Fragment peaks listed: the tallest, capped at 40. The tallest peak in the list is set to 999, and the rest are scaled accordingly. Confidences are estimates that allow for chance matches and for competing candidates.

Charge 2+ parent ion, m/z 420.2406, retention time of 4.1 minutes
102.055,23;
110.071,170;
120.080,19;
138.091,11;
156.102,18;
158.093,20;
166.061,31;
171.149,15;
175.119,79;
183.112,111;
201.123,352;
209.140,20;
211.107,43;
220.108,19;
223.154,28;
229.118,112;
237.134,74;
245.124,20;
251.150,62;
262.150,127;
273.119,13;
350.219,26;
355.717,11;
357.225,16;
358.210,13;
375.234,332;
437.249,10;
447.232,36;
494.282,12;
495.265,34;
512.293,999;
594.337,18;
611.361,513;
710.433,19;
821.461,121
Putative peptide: EVVHLSR
P(correct): 99%
PTMs: none
Molecular formula: C36H62N12O11
Calculated monoisotopic mass: 838.4661 Da
Precursor error: +0.6 ppm
Matched intensity: 90%
Backbone bonds with an ion: 6 of 6
Ions assigned: 102.055 a1, 110.071 immonium H, 158.093 y1-NH3, 175.119 y1, 201.123 a2, 209.140 internal VH-CO, 211.107 b2-H2O, 223.154 internal HL-CO, 229.118 b2, 237.134 internal VH, 245.124 y2-NH3, 251.150 internal HL, 262.150 y2, 350.219 internal VHL, 355.717 y6 2+, 357.225 y3-H2O, 358.210 y3-NH3, 375.234 y3, 437.249 internal VHLS, 447.232 b4-H2O, 494.282 y4-H2O, 495.265 y4-NH3, 512.293 y4, 594.337 y5-NH3, 611.361 y5, 710.433 y6

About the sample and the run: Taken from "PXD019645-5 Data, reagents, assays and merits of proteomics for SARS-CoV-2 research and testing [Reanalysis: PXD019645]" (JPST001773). Enzyme used for proteolysis: trypsin. Instrument of acquisition: Orbitrap Fusion Lumos.